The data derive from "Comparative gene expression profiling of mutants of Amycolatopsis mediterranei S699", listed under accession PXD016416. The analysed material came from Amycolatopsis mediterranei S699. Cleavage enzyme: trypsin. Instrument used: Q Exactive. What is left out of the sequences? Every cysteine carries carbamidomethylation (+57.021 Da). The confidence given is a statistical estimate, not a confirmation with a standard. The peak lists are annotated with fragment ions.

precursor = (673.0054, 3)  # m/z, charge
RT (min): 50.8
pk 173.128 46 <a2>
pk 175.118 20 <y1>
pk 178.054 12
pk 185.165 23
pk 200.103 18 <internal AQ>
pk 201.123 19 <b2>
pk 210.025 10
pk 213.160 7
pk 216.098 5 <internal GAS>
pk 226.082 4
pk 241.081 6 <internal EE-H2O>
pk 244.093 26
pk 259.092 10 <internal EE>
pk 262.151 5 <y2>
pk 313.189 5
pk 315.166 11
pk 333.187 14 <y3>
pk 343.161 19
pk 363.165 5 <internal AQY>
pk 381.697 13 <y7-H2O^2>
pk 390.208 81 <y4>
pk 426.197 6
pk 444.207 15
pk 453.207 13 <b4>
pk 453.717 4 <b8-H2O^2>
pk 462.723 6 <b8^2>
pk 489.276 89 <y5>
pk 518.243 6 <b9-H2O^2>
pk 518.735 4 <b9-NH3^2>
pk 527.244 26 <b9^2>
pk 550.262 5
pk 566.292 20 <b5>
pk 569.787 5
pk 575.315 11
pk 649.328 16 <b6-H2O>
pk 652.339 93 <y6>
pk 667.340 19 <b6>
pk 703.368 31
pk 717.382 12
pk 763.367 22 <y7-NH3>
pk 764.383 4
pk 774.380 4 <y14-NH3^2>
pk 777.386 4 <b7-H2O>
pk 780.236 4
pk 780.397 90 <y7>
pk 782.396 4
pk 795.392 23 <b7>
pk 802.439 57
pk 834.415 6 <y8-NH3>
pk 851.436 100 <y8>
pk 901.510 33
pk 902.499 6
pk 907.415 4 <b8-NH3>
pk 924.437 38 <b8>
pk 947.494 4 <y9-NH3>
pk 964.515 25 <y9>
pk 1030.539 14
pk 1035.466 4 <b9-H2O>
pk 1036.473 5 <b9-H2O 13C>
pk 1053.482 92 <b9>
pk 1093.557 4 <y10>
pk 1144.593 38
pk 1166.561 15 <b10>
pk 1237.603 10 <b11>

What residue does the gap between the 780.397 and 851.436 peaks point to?
The gap equals 71.039 and corresponds to alanine (A), which has a residue mass of 71.037.

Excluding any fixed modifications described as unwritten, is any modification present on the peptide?
No reportable modification.

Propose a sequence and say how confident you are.
VTHDLTQEEIAQYVGASR, 0.99
Probably co-isolated: TVNEVVQELSAR, 2+, precursor 672.86. Ions: 315.166 = b3, 444.207 = b4, 575.315 = y5, 703.368 = y6, 802.439 = y7, 901.510 = y8, 1144.593 = y10